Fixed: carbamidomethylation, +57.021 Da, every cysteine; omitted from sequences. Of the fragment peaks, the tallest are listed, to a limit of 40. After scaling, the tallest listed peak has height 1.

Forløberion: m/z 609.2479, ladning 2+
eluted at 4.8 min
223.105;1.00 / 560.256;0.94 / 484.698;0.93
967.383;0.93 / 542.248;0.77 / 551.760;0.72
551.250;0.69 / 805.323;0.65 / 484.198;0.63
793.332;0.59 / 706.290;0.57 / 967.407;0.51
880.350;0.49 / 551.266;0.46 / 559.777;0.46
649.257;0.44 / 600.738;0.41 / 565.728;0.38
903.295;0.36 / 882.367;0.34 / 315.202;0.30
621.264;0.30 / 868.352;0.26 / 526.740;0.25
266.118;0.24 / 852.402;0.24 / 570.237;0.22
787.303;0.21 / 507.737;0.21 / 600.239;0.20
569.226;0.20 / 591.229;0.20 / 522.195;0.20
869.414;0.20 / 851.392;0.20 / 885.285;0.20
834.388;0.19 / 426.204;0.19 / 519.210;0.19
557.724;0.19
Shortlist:
* SYSSSHSS[Phospho]PAK | 85%
* SYSSSHS[Phospho]SPAK | 15%
Localization is not certain.
Formula: C47H73N14O22P | Error: +4.2 ppm | Explained intensity: 53% | Taxon: Homo sapiens | Precursor neutral mass: 1216.481 Da
Fragment annotation under the best match: 223.105 is a2, 315.202 is y3, 484.198 is y9++, 560.256 is prec-H3PO4++, 565.728 is y10++, 569.226 is y5, 600.239 is prec-H2O++, 600.738 is prec-NH3++, 621.264 is a6, 649.257 is b6, 706.290 is y6, 793.332 is y7, 805.323 is b8-H3PO4, 869.414 is y9-H3PO4, 880.350 is y8, 885.285 is b8-H2O, 903.295 is b8, 967.383 is y9

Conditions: The sample comes from Homo sapiens. Sample conditions: strain: HEK293T; material: cell lysate; extract: TiO2 phosphopeptide enrichment; genotype: GFP only (control). Peptides were produced with trypsin as the protease.